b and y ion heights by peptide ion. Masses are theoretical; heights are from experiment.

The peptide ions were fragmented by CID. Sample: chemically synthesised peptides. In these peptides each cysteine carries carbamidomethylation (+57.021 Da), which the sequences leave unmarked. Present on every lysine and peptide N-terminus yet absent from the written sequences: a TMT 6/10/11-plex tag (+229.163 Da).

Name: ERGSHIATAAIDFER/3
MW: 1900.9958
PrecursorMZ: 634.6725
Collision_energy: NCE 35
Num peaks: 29
286.67 1 b3++
330.19 1 b4++
359.21 2 b1
375.69 4 y6++
398.72 21 b5++
451.23 46 y3
455.26 25 b6++
490.78 32 b7++
497.25 1 y9++
515.31 2 b2
541.30 10 b8++
566.26 8 y4
576.82 16 b9++
612.34 38 b10++
659.37 2 b4
668.88 11 b11++
679.34 10 y5
726.39 100 b12++
750.38 16 y6
772.40 4 y14++
796.43 10 b5
799.93 4 b13++
821.42 12 y7
864.45 29 b14++
909.51 2 b6
922.46 20 y8
980.55 1 b7
993.50 23 y9
1106.58 3 y10

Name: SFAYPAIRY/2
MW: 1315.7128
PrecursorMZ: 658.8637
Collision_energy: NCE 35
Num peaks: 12
317.20 19 b1
451.27 4 y3
464.27 19 b2
535.31 41 b3
568.33 100 b8++
619.36 37 y5
698.37 78 b4
782.42 22 y6
853.46 26 y7
866.46 44 b6
979.55 22 b7
1000.53 30 y8

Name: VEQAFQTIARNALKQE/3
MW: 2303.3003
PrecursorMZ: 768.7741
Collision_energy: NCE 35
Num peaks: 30
329.24 15 b1
458.28 22 b2
544.32 2 y7++
579.84 5 y8++
586.34 20 b3
633.38 24 y3
636.39 7 y9++
657.38 39 b4
686.91 5 y10++
687.39 27 b10++
744.41 5 b11++
746.46 17 y4
779.93 7 b12++
804.45 24 b5
817.50 15 y5
824.47 10 y12++
836.47 15 b13++
859.99 29 y13++
924.02 61 y14++
931.54 27 y6
932.50 29 b6
988.54 100 y15++
1015.10 15 b14++
1033.55 12 b7
1087.64 2 y7
1146.64 7 b8
1158.68 5 y8
1217.67 7 b9
1373.77 2 b10
1671.94 2 b13

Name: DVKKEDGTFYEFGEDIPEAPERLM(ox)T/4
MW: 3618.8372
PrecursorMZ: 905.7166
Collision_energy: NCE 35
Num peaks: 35
381.69 1 y6++
530.26 9 y9++
624.36 1 b10+++
667.37 5 b11+++
701.93 9 b6++
716.39 4 b12+++
735.40 1 b13+++
762.38 20 y6
778.41 5 b14+++
810.88 4 y14++
816.76 56 b15+++
833.42 11 y7
854.50 100 b9++
929.82 15 b18+++
936.03 2 b10++
940.45 2 y22+++
953.49 29 b19+++
962.46 5 y8
1000.55 5 b11++
1028.86 1 b21+++
1059.51 69 y9
1074.09 2 b12++
1080.99 5 y18++
1102.60 1 b13++
1109.50 2 y19++
1118.59 8 b23+++
1167.02 3 y20++
1167.60 5 b24+++
1172.60 2 y10
1224.63 20 b15++
1281.17 37 b16++
1287.82 1 b5
1394.22 1 b18++
1402.85 2 b6
1429.74 2 b19++

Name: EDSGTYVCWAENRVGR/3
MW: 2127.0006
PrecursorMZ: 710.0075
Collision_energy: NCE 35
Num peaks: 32
232.14 3 y2
301.18 17 y5++
331.21 10 y3
359.21 7 b1
365.70 2 y6++
401.22 4 y7++
474.24 35 b2
487.31 2 y4
494.26 8 y8++
561.27 4 b3
574.27 8 y9++
601.35 6 y5
618.29 9 b4
623.81 4 y10++
719.34 17 b5
730.40 3 y6
755.86 2 y12++
784.38 29 y13++
801.43 6 y7
827.89 100 y14++
882.40 33 b6
885.40 21 y15++
899.41 22 b13++
948.94 9 b14++
977.45 37 b15++
981.47 24 b7
987.51 60 y8
1141.50 12 b8
1147.54 3 y9
1327.58 2 b9
1398.62 1 b10
1527.66 6 b11

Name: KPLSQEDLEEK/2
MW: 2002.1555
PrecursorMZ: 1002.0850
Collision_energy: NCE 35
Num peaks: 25
376.28 9 y1
505.32 15 y2
506.83 2 b5++
560.29 1 y7++
587.43 58 b1
628.87 2 b7++
634.36 4 y3
684.48 1 b2
747.45 48 y4
749.93 3 b9++
797.56 6 b3
814.45 5 b10++
862.47 8 y5
884.60 3 b4
991.51 2 y6
1012.66 3 b5
1119.57 2 y7
1141.70 8 b6
1206.61 11 y8
1256.73 44 b7
1319.69 1 y9
1369.81 5 b8
1416.74 100 y10
1498.85 17 b9
1627.89 15 b10

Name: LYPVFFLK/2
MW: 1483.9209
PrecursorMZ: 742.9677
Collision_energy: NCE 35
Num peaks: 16
343.25 30 b1
376.28 11 y1
489.36 11 y2
490.31 2 y6++
506.32 49 b2
571.84 5 y7++
603.37 2 b3
636.43 12 y3
702.44 10 b4
783.50 16 y4
849.51 8 b5
882.57 5 y5
979.62 100 y6
996.58 8 b6
1109.66 7 b7
1142.68 33 y7